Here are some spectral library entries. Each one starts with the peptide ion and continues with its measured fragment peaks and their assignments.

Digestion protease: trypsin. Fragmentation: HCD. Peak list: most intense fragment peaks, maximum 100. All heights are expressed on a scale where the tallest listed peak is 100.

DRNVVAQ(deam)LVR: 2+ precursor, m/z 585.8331
110.072 11
112.087 7 R-NH3 immonium
113.071 2
115.087 5
116.071 4
120.081 9
129.066 3
129.103 17
130.087 6
133.061 2
136.076 19
141.066 2
142.098 3
143.118 3 int(VA-CO)
147.113 8
157.109 3 y1-H2O
157.134 2
158.093 9 y1-NH3
159.092 3
169.061 4
169.098 2
171.113 3 int(VA)
173.129 9
175.120 65 y1
185.165 3 int(LV-CO)
186.089 5
186.124 4 int(NV-CO)
189.088 3
197.129 2
199.181 2
200.140 3
201.088 3 int(AQ(deam))
201.124 13
212.104 3
213.088 3
213.162 3 int(LV)
214.119 2 int(NV)
215.140 3 int(Q(deam)L-CO)
219.113 3
226.120 3
228.136 2
243.136 3 int(Q(deam)L)
244.166 2
251.104 4
255.110 18 b2-NH3
257.162 8 y2-NH3
261.158 2
272.136 8 b2
274.188 3 y2
283.112 3
289.163 2
314.210 4
352.127 2
369.153 14 b3-NH3
370.245 3 y3-NH3
372.188 3
386.180 4 b3
387.273 15 y3
392.701 2 b7++
431.258 2
440.227 5
457.251 2 a4
468.220 6 b4-NH3
485.249 2 b4
516.313 4 y4
519.808 9 y9-NH3++
528.321 100 y9++
555.327 3
556.321 3
568.318 7
569.334 4
571.944 2
576.832 8 prec-H2O++
577.323 17 prec-NH3++
617.339 2
655.354 7 b6
669.370 4
686.422 29 y6
698.382 2
725.465 4
743.371 14
747.398 4
756.398 8 a7
782.448 3
784.397 35 b7
785.491 9 y7
786.482 3
853.531 2
856.456 3
869.475 9
870.466 3
881.520 2
882.514 5 y8-NH3
897.480 22 b8
899.533 27 y8
968.556 12 a9
984.462 6
985.482 3
996.553 11 b9
1014.562 3
Probability: 99%